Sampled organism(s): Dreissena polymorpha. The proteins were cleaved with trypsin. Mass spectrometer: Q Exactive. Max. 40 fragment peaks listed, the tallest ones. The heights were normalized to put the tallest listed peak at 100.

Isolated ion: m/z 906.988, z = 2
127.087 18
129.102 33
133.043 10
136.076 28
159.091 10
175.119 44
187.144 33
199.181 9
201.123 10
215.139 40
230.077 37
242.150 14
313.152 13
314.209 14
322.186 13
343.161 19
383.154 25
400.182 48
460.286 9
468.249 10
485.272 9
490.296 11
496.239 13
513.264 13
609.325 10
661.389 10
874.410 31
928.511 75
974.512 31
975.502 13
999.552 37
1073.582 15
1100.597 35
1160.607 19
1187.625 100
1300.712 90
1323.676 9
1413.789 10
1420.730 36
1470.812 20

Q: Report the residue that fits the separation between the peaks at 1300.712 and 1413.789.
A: The difference is 113.077, which corresponds to leucine or isoleucine (L/I), residue mass 113.084.

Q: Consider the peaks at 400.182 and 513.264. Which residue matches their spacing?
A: The step is 113.082; leucine or isoleucine (L/I) has residue mass 113.084 and matches it.

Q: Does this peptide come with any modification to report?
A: Negative.

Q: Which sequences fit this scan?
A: DNLGIISTAPEIETLAR, probability 98%

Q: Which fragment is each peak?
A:
1187.625  y11
1300.712  y12
928.511  y8
400.182  b4
175.119  y1
215.139  internal TL
999.552  y9
230.077  b2
1100.597  y10
187.144  internal TL-CO
383.154  b4-NH3
1470.812  y14
343.161  b3
314.209  internal IIS
496.239  b5-NH3
513.264  b5
1413.789  y13
609.325  b6-NH3
201.123  internal IS
485.272  a5
460.286  y4

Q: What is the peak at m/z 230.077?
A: Identity of m/z 230.077: b2 - the first 2 residues (DN), charge 1+.

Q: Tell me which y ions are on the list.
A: y1, y4, y8, y9, y10, y11, y12, y13 and y14.

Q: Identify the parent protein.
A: Probable glycerol kinase (DPMN_031723, A0A9D4RIA3), residues 330 to 346.

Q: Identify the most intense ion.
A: The m/z 1187.625 peak is y11, meaning the last 11 residues (STAPEIETLAR), charge 1+.